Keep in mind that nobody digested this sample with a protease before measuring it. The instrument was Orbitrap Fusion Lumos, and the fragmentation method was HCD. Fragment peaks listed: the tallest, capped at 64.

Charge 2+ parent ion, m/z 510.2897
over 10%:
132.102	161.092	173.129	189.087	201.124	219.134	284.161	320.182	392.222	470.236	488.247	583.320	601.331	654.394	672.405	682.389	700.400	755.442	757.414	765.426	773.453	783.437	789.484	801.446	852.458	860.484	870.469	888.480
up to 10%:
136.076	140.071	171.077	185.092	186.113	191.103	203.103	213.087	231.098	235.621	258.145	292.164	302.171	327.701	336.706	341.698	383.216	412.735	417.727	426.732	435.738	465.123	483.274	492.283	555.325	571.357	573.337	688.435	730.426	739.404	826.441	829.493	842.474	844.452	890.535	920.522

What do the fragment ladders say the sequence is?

The neutral mass of the precursor (m/z 510.2897, 2+) is 1018.565 Da.

Take water plus a proton (19.018) as the start and read the y series from the C-terminus:
y1 132.102: +113.084 = L/I
y2 219.134: +87.032 = S
y3 320.182: +101.048 = T
y(n) 688.435: +368.253 = a gap (residues unknown)
y(n) 789.484: +101.049 = T
y(n) 890.535: +101.051 = T
MH+ - last y ion: 129.04 = E

b ions read from the N-terminal end; the starting point is a proton (1.007):
b2 231.098: +230.091 = a mass that would fit E + T, or M + V
b4 488.247: +257.149 = a mass that would fit E + K, or R + T
b5 601.331: +113.084 = L/I
b6 700.400: +99.069 = V
b7 801.446: +101.046 = T
b8 888.480: +87.034 = S
Difference between MH+ less water and the last b ion: 113.08 = L/I

Joining the ladders at b 488.247 and y 688.435: 156.10 = R

Peptide match ETTRLVTSL; calc. mass 1018.566 Da. Telling L from I takes more than these masses.

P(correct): 0.99
Annotation:
219.134	y2
700.400	b6
783.437	b7-H2O
682.389	b6-H2O
801.446	b7
132.102	y1
583.320	b5-H2O
888.480	b8
870.469	b8-H2O
189.087	int. TS
470.236	b4-H2O
789.484	y7
672.405	a6
392.222	b7-H2O++
601.331	b5
201.124	y2-H2O
773.453	a7
320.182	y3
860.484	a8
161.092	int. TS-CO
488.247	b4
171.077	int. TS-H2O
203.103	a2
890.535	y8
573.337	a5
292.164	b5-H2O++
435.738	b8-H2O++
213.087	b2-H2O
688.435	y6
302.171	y3-H2O
341.698	b6-H2O++
231.098	b2
235.621	b4-H2O++